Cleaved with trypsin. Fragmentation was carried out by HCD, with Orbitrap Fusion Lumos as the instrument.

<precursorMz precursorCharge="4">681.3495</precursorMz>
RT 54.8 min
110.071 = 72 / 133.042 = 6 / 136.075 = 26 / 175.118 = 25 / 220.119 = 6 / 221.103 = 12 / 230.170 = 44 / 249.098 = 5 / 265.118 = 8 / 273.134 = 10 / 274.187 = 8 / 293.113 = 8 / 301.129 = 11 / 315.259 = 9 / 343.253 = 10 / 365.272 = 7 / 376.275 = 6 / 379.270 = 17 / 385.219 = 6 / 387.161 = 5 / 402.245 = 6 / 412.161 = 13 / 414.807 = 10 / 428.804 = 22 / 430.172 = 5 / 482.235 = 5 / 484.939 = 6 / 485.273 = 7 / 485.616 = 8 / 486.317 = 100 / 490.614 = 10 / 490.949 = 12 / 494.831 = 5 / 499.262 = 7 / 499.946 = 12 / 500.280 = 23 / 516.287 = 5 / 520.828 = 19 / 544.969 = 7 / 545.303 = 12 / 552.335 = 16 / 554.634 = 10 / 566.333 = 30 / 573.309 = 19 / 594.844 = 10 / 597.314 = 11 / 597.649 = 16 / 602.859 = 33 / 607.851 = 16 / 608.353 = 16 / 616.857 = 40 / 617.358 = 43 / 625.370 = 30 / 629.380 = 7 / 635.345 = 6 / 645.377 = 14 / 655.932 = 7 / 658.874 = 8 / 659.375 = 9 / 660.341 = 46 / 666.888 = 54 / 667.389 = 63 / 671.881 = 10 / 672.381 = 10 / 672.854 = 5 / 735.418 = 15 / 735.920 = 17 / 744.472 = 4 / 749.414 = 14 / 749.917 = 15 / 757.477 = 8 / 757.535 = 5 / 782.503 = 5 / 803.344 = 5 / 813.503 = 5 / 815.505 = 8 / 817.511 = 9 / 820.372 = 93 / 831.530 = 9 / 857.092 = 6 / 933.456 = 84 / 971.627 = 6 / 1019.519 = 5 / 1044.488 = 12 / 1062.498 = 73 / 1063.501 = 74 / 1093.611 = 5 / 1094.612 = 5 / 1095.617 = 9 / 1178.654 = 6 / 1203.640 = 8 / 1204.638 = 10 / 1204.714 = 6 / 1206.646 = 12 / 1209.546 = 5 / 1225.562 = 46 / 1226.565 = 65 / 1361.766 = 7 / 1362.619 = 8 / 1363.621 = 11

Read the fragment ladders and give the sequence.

The precursor, m/z 681.3495 with charge state 4+, has neutral mass 2721.369 Da.

y series (read from the C-terminus; start 19.018, water plus a proton):
y1 175.118: +156.100 = R
y2 274.187: +99.069 = V
y3 402.245: +128.058 = Q
y4 516.287: +114.042 = N
y5 573.309: +57.022 = G
y6 660.341: +87.032 = S
y7 820.372: +160.031 = C(+57.02)
y8 933.456: +113.084 = L/I
y9 1062.498: +129.042 = E
y10 1225.562: +163.064 = Y
y11 1362.619: +137.057 = H
Spacing between the final y ion and MH+: 1359.76 = an unresolved gap

b series (read from the N-terminus; start 1.007, a proton):
b1 343.253: +342.246 = L/I with the terminal +229.16
b3 757.535: +414.282 = tentatively G + K(+229.16), order unknown
b5 971.627: +214.092 = tentatively D + V, order unknown

Given the precursor mass, the b ion at 971.627 and the y ion at 1362.619 break bonds that are 389.14 apart: an unresolved gap

So far the sequence reads [+229.1629]-L<gap 414.282><gap 214.092><gap 389.14>HYELC[+57.0215]SGNQVR, with masses in place of the unread parts. Mass does not tell L from I, so L stands for either.

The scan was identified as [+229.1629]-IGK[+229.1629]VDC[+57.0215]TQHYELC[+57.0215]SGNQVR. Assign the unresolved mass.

Gap 414.282 -> GK[+229.1629] (414.279)
Gap 214.092 -> VD (214.095)
Gap 389.14 -> C[+57.0215]TQ (389.137)
Its calculated mass is 2721.373 Da, and the precursor gives 2721.369.

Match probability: 99%
Assigned peaks:
486.317 → b5 2+
820.372 → y7
933.456 → y8
1063.501 → y9 13C
1062.498 → y9
110.071 → immonium H
1226.565 → y10 13C
660.341 → y6
1225.562 → y10
230.170 → cleaved tag
617.358 → b7 2+ 13C
616.857 → b7 2+
566.333 → b6 2+
136.075 → immonium Y
175.118 → y1
428.804 → b4 2+
573.309 → y5
379.270 → b3 2+
608.353 → b7-H2O 2+ 13C
607.851 → b7-H2O 2+
597.649 → b11 3+ 13C
749.917 → b9 2+ 13C
749.414 → b9 2+
412.161 → int HYE-H2O
1044.488 → y9-H2O
499.946 → b9 3+
301.129 → int HY
1363.621 → y11 13C
597.314 → b11 3+
273.134 → int HY-CO
672.381 → b8-H2O 2+ 13C
343.253 → b1
671.881 → b8-H2O 2+
315.259 → a1
265.118 → int YE-CO
1362.619 → y11
274.187 → y2
293.113 → int YE
629.380 → int GK[+229.1629]VD
499.262 → y4-NH3
402.245 → y3
971.627 → b5
385.219 → y3-NH3
133.042 → immonium C(cam)
430.172 → int HYE
516.287 → y4
387.161 → int SGNQ
757.535 → b3
803.344 → y7-NH3